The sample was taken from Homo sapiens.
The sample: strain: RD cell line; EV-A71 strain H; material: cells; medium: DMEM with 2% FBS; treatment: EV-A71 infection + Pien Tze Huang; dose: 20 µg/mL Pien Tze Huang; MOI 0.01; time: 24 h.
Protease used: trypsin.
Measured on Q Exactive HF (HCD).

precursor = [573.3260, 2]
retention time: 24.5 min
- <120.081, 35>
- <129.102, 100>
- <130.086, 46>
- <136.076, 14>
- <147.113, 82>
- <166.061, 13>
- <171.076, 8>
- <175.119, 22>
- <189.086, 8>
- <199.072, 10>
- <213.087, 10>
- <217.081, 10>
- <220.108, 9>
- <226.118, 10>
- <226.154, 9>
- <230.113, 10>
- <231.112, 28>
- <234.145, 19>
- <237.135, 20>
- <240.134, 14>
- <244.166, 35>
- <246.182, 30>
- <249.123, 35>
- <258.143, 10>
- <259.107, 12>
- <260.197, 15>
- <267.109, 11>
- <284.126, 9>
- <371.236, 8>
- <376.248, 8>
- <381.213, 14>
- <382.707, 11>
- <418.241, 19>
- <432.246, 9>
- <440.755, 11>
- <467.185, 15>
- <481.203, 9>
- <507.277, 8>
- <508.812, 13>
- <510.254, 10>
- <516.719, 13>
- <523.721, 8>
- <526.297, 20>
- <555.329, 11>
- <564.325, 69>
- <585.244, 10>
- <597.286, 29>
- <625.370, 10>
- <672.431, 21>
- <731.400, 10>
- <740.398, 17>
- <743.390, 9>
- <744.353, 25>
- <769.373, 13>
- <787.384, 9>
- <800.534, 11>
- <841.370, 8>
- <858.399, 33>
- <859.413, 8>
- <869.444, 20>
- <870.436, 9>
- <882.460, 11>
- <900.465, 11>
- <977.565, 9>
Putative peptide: ESEKELALVK (almost certain, 99%)
Mods: none; Mass error: +3.0 ppm; Intensity explained: 39%; Bond coverage: 7 of 9; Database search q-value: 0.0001; Protein: Cation-dependent mannose-6-phosphate receptor (M6PR, P20645); Neutral mass: 1144.637 Da
Marked peaks: y1-H2O at 129.10, y1-NH3 at 130.09, y1 at 147.11, a2 at 189.09, b2-H2O at 199.07, b2 at 217.08, y2 at 246.18, y9^2 at 508.81, prec-H2O^2 at 564.33, b5-H2O at 585.24, y6 at 672.43, b7-H2O at 769.37, b7 at 787.38, y7 at 800.53, b8-H2O at 882.46, b8 at 900.47